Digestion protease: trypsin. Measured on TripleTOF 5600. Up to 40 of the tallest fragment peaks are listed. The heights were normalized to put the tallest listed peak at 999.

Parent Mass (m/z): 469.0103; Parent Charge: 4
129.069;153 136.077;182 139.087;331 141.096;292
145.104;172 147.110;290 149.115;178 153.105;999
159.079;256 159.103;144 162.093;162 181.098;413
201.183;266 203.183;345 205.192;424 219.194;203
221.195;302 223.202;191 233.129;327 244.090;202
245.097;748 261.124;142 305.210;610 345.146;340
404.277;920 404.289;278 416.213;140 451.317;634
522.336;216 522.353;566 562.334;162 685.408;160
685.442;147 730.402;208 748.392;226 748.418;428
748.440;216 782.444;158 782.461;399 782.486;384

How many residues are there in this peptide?
12 residues long.

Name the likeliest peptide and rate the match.
(+304.21)-VTGADVPM(+15.99)PYAK(+304.21)
Reliability: 0.99

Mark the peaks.
136.08 is Imm-Y, 244.09 is internal-GAD, 305.21 is whole tag, 404.28 is b1, 451.32 is y1, 522.35 is y2, 685.41 is y3, 730.40 is b5-H2O, 748.42 is b5, 782.46 is y4

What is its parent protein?
Pyruvate dehydrogenase E1 component subunit beta (PDHB, A0ABI7YSZ8), residues 325 to 336.

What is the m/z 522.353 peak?
m/z 522.353 corresponds to y2, i.e. the last 2 residues (AK), charge 1+.